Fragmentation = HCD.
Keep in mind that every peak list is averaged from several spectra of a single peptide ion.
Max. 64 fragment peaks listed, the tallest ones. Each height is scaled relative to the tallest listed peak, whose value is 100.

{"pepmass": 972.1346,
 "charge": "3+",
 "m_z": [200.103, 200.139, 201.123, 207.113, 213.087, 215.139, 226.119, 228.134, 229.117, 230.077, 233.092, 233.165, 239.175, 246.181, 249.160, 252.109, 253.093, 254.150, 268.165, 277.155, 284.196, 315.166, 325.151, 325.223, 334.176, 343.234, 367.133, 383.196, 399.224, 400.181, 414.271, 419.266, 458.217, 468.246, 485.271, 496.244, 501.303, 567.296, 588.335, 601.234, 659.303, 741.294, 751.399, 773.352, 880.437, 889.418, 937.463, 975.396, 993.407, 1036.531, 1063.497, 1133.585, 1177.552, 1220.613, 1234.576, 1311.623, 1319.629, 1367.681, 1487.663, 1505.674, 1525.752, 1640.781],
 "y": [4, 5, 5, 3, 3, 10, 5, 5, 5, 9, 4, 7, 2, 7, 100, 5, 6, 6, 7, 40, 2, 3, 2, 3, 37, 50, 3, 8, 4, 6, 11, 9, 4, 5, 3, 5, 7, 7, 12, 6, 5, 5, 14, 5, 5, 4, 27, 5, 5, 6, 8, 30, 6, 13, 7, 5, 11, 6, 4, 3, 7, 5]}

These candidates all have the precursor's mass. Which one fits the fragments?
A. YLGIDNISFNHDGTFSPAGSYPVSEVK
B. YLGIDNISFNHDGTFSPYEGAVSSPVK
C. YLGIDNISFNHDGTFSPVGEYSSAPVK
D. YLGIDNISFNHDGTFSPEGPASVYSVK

Candidate C. b and y ions that find a matching peak: 15 for A, 15 for B, 21 for C and 14 for D.

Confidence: high, 99%
Fragment matches: 200.14 NI-CO internal | 201.12 IS internal | 228.13 NI internal | 229.12 ID internal | 230.08 DN internal | 246.18 y2 | 249.16 a2 | 252.11 NH internal | 253.09 HD internal | 254.15 PVG internal | 268.17 APV internal | 277.16 b2 | 284.20 LGI internal | 315.17 NIS internal | 325.22 y3-H2O | 334.18 b3 | 343.23 y3 | 367.13 NHD internal | 383.20 PVGE internal | 399.22 LGID internal | 400.18 GIDN internal | 414.27 y4 | 501.30 y5 | 567.30 y11²⁺ | 588.34 y6 | 659.30 b6-NH3 | 751.40 y7 | 880.44 y8 | 889.42 y17²⁺ | 937.46 y9 | 1036.53 y10 | 1063.50 y20²⁺ | 1133.59 y11 | 1220.61 y12 | 1234.58 y23²⁺ | 1319.63 y25²⁺ | 1367.68 y13 | 1525.75 y15 | 1640.78 y16